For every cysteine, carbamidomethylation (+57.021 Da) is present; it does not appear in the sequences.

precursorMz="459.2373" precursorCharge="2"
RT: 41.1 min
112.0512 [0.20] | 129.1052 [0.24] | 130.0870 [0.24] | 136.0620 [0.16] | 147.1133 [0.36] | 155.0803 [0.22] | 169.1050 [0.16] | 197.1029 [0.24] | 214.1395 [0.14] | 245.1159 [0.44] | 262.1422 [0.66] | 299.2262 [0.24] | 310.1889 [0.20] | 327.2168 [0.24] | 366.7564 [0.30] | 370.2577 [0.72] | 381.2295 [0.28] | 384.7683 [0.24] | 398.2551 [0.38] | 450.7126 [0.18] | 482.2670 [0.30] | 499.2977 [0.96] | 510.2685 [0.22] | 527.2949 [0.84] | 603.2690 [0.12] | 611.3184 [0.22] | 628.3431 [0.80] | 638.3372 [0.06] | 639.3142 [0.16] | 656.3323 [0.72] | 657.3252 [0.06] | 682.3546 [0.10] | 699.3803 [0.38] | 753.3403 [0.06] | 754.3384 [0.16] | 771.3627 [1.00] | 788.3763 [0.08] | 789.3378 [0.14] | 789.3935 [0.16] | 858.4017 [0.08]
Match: RGLAEEDK (95%)
Modifications: none; Formula: C37H64N12O15; Error: -1.5 ppm; Intensity explained: 70%
Ions assigned: 771.3627 b7, 499.2977 a5, 527.2949 b5, 628.3431 a6, 370.2577 a4, 656.3323 b6, 262.1422 y2, 245.1159 y2-17, 398.2551 b4, 147.1133 y1, 381.2295 b4-17, 130.0870 y1-17, 197.1029 b2-17, 327.2168 b3, 510.2685 b5-17, 310.1889 b3-17, 639.3142 b6-17, 754.3384 b7-17, 638.3372 b6-18, 753.3403 b7-18

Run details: Sample organism: Arabidopsis thaliana. Proteins were proteolysed with trypsin. The mass spectrometer was TripleTOF 5600.